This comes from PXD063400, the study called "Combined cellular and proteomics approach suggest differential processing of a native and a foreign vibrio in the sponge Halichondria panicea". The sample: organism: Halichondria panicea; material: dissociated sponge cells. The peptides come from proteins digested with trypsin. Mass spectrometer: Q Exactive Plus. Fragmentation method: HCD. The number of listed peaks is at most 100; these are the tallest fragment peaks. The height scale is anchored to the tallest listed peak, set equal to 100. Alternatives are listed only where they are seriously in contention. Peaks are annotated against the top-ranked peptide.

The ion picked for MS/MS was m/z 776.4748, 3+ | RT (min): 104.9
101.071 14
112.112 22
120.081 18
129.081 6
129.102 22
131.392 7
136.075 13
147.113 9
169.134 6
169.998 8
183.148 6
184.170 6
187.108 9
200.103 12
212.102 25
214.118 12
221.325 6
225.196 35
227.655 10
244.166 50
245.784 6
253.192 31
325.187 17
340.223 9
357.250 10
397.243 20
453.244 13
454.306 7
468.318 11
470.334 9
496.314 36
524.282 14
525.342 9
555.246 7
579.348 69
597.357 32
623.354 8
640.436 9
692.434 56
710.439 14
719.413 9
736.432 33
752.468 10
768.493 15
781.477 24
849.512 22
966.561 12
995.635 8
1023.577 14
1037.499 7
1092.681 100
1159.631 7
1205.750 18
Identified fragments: y1 (147.113); y2 (244.166); y3 (357.250); y4 (470.334); y6 (640.436); y7 (768.493); y9 (995.635); y10 (1092.681); y11 (1205.750); b2 (253.192); b3 (340.223); b4 (397.243); b5 (496.314); b6 (597.357); b7 (710.439); b8 (781.477); b10 (966.561); b11 (1023.577); y1-H2O (129.102); b6-H2O (579.348); b7-H2O (692.434); a1 (112.112); a2 (225.196); a5 (468.318); int AQ (200.103); int PN (212.102); int GGV (214.118); int LPN (325.187); int PNIQ (453.244); int PNIQA (524.282); int PNIQAV (623.354); immonium Q (101.071)
Interpretation: [Delta:H(2)C(2)]-LLSGVTIAQGGVLPNIQAVLLPK (0.90)
Monoisotopic mass: 2326.3988 Da
Mass error: +1.6 ppm
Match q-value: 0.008
Precursor neutral mass: 2326.403 Da